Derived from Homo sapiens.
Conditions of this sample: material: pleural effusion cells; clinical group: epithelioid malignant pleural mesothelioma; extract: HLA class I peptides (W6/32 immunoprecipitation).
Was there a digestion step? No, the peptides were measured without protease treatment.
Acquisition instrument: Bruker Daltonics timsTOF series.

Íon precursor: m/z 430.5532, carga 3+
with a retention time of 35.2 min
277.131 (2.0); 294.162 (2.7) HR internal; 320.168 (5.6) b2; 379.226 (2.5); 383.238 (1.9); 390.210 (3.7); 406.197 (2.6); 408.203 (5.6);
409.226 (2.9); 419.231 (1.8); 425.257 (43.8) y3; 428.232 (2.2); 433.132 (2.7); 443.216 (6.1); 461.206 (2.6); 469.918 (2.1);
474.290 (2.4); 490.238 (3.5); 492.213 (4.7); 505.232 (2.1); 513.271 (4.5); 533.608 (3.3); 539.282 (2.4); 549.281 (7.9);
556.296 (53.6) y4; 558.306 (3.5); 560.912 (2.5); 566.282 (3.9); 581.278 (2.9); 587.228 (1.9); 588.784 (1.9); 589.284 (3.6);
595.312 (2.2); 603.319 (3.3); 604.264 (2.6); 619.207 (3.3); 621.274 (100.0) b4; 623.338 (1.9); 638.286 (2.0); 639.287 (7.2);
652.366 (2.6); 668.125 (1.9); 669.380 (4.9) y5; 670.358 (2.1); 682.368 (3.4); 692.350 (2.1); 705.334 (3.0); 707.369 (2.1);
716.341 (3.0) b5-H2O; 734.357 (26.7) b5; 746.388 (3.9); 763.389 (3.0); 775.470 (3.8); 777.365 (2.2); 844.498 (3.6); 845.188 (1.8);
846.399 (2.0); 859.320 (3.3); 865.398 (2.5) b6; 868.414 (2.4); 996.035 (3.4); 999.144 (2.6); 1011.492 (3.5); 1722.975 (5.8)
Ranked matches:
#1 YRWDIMHRL	0.99
Modified residues: none
Explained intensity: 59%
Bond coverage: 4 of 8
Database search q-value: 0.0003
Order taken from the database: Y1-R2, W3-D4, H7-L9